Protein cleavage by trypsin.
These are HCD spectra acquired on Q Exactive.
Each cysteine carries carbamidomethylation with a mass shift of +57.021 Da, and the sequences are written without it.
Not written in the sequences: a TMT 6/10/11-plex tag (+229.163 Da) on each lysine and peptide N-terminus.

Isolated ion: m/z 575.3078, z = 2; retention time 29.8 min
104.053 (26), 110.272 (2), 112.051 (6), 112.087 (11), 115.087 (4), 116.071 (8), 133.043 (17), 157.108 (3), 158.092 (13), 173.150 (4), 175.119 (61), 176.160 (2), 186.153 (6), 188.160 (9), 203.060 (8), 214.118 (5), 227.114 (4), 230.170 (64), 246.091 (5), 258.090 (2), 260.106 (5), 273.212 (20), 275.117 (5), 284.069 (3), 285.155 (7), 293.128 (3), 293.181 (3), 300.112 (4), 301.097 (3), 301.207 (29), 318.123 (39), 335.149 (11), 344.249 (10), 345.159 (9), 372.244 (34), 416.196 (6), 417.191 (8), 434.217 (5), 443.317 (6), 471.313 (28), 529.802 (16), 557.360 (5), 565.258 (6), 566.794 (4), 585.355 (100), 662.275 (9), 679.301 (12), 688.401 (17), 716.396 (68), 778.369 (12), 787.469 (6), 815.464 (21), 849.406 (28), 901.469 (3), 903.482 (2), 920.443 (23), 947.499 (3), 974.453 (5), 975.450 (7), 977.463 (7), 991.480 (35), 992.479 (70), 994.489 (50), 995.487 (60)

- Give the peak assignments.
  104.05 imm M
112.09 imm R-17
133.04 imm C(cam)
157.11 y1-18
158.09 y1-17
175.12 y1
214.12 internal VN
230.17 intact tag
246.09 internal NM
260.11 internal VC
273.21 a1
285.16 internal AVN
301.21 b1
318.12 y2-17
335.15 y2
344.25 a2
345.16 internal VNM
372.24 b2
416.20 internal AVNM
417.19 y3-17
434.22 y3
443.32 a3
471.31 b3
557.36 a4
565.26 y4
566.79 prec-17^2
585.36 b4
662.28 y5-17
679.30 y5
688.40 a5
716.40 b5
778.37 y6
787.47 a6
815.46 b6
849.41 y7

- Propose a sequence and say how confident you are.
  1) AAVNMVCR (near certain)

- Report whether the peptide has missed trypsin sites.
  No, none.

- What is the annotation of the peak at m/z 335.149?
  That's y2 at m/z 335.149, in other words the last 2 residues (CR), charge 1+.